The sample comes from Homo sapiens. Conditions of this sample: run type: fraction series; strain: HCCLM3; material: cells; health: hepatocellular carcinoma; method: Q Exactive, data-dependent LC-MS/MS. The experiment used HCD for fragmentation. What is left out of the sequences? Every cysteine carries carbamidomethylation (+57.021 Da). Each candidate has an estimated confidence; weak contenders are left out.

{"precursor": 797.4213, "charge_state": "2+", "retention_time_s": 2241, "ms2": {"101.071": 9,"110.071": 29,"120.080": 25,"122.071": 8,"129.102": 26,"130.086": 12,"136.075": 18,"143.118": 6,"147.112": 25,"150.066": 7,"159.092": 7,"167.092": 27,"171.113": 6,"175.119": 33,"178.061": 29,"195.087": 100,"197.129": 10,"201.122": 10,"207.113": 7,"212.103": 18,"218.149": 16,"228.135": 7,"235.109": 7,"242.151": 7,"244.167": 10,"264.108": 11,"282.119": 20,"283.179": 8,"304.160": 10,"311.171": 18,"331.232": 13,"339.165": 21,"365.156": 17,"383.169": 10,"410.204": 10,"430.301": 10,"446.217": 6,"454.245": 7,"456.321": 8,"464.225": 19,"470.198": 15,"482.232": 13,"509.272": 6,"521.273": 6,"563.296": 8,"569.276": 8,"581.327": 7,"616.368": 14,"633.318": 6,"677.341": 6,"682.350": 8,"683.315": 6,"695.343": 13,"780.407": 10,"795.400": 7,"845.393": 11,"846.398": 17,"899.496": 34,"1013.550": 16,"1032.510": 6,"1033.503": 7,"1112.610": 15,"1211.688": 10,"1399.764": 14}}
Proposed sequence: GHSTVVNPWGEVLAK
Confidence: firm, 99%
Mods: none
Molecular formula: C72H112N20O21
Monoisotopic mass: 1592.8311 Da
Precursor error: -1.9 ppm
Matched intensity: 62%
Backbone bonds with an ion: 11 of 14
From protein: Omega-amidase NIT2 (NIT2, Q9NQR4)
Neutral mass: 1592.828 Da
Stretches of unproven order: G1-H2, P8-W9, G10-E11
Annotation: imm(H) 110.07, y1-H2O 129.10, y1-NH3 130.09, y1 147.11, imm(W) 159.09, a2 167.09, b2 195.09, y2-NH3 201.12, int. NP 212.10, y2 218.15, b3-H2O 264.11, b3 282.12, int. VNP 311.17, y3 331.23, b7-H2O++ 339.17, b4-H2O 365.16, b4 383.17, y4 430.30, b5-H2O 464.23, b5 482.23, b6-H2O 563.30, y6 616.37, b7-H2O 677.34, int. PWGEVL 682.35, b7 695.34, y8 899.50, y9 1013.55, y10 1112.61, y11 1211.69, y13 1399.76